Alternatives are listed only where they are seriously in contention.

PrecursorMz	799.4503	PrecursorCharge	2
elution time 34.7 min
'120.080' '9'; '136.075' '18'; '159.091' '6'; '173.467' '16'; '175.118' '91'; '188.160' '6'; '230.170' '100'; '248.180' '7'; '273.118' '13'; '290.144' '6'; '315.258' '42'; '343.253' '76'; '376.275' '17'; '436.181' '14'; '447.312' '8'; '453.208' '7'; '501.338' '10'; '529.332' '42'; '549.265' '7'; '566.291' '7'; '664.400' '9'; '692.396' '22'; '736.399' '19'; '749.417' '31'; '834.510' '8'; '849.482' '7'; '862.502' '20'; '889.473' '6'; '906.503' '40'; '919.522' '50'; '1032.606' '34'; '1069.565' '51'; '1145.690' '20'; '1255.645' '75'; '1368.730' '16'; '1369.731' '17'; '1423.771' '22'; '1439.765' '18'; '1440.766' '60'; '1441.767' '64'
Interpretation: [+229.1629]-LWYGIGILYDR (99%)
Formula: C75[13C]4H117N16[15N]O18; Precursor error: -0.4 ppm; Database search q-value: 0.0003; Source protein: Uncharacterized protein (CTHT_0004500, G0RXW2); Residues: 148-158; Taxon: Chaetomium thermophilum; Residues whose order the peaks leave open: none
Ion assignments: 230.170 tag ion; 175.118 y(1); 343.253 b(1); 1255.645 y(10); 1069.565 y(9); 919.522 b(6); 315.258 a(1); 529.332 b(2); 906.503 y(8); 1032.606 b(7); 749.417 b(4); 1423.771 b(10); 692.396 b(3); 862.502 b(5); 1145.690 b(8); 736.399 y(6); 136.075 Imm-Y; 436.181 y(3)-NH3; 273.118 y(2)-NH3; 501.338 a(2); 664.400 a(3); 834.510 a(5); 849.482 y(7); 549.265 y(4)-NH3; 566.291 y(4); 453.208 y(3); 290.144 y(2); 159.091 Imm-W; 889.473 y(8)-NH3

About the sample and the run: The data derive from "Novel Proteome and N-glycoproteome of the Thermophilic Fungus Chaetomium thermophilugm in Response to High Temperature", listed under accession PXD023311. The origin of the sample is Thermochaetoides thermophila. Experimental condition: strain: CGMCC 3.17990; material: mycelium; medium: CCM medium; time: 3 days growth; temperature: 30, 50 and 55 °C mixed in one TMT set; fraction: 13. The digest was prepared with trypsin. Instrument = Q Exactive Plus; fragmentation = HCD.